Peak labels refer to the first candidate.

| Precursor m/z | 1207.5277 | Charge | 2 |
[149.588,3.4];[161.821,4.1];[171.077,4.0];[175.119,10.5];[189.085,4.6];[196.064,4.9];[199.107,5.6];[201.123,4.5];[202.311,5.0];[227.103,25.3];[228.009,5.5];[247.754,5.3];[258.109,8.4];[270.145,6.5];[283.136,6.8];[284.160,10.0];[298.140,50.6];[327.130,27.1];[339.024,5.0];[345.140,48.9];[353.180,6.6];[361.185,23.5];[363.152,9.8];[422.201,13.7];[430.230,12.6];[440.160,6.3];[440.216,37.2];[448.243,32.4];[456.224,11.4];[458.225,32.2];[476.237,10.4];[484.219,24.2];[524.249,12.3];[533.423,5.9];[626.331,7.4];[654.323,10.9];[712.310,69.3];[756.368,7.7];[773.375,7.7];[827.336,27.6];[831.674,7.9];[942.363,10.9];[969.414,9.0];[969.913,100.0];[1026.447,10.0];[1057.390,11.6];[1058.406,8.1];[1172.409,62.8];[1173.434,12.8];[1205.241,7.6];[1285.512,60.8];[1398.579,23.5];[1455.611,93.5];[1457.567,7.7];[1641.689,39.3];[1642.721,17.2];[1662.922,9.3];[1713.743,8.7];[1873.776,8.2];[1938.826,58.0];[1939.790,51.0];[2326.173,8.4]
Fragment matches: b2-H2O 171.08; y1 175.12; b2 189.09; internal PE-CO 199.11; internal SL 201.12; internal PE 227.10; b3-H2O 258.11; internal PEA 298.14; b4-H2O 345.14; y3 361.19; b4 363.15; a5 448.24; b5-H2O 458.23; b5 476.24; internal PEAW 484.22; y4 524.25; internal PEAWGL 654.32; y6 712.31; b8 773.38; y7 827.34; y8 942.36; y17++ 969.91; y18++ 1026.45; y9 1057.39; y10 1172.41; y11 1285.51; y12 1398.58; y13 1455.61; y14 1641.69; y17 1938.83
Proposed peptide: TSSSLPEAWGLLDDDDGMYGER
ID confidence: 99%
Elemental formula: C102H152N26O40S
Precursor mass error: +1.2 ppm
Matched intensity: 72%
Cleavages seen: 15 of 21
Observed mass: 2413.041 Da

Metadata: Sample origin: Homo sapiens. Proteolysis was carried out with trypsin. Ion dissociation was performed by HCD.